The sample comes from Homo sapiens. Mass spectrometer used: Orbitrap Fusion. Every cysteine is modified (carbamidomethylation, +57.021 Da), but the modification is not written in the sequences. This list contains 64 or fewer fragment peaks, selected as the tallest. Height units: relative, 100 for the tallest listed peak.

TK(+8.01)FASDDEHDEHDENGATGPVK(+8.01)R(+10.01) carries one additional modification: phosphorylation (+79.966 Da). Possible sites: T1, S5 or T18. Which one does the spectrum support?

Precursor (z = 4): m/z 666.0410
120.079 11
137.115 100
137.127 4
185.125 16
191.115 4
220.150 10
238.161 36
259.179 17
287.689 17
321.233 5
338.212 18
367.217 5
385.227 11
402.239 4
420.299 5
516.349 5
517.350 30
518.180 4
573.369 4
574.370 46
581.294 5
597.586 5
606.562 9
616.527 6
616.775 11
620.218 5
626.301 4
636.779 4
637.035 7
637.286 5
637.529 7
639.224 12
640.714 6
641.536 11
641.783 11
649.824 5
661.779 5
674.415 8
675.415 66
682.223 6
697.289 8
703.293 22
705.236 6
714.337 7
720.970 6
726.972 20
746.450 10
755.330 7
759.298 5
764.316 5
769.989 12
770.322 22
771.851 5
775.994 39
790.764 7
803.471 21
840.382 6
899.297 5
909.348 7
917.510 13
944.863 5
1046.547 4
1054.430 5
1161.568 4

Assigned site S5: TK(+8.01)FAS(+79.97)DDEHDEHDENGATGPVK(+8.01)R(+10.01). The evidence from b2 at 238.161 and b3 at 385.227 fits S5 and not T1. There is a fit between y6 2+ at 338.212, y6 at 675.415 and y8 at 803.471 and S5, and none between y6 2+ at 338.212, y6 at 675.415 and y8 at 803.471 and T18.

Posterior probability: 0.98
Fragment matches: 120.08 (imm. F); 185.13 (y1); 220.15 (b2-H2O); 238.16 (b2); 259.18 (y4 2+); 287.69 (y5 2+); 321.23 (y2); 338.21 (y6 2+); 367.22 (b3-H2O); 385.23 (b3); 402.24 (y8 2+); 420.30 (y3); 517.35 (y4); 574.37 (y5); 581.29 (y11 2+); 620.22 (b15 3+); 639.22 (b16 3+); 641.54 (parent-H3PO4 4+); 641.78 (parent-H3PO4 4+ isotope); 649.82 (y12 2+); 661.78 (parent-NH3 4+); 675.42 (y6); 714.34 (y13 2+); 746.45 (y7); 755.33 (b7-H3PO4); 759.30 (b13-H3PO4 2+); 771.85 (y14 2+); 803.47 (y8); 840.38 (y15 2+); 909.35 (b16-H3PO4 2+); 917.51 (y9); 944.86 (b17-H3PO4 2+); 1046.55 (y10); 1054.43 (y19-H3PO4 2+); 1161.57 (y11)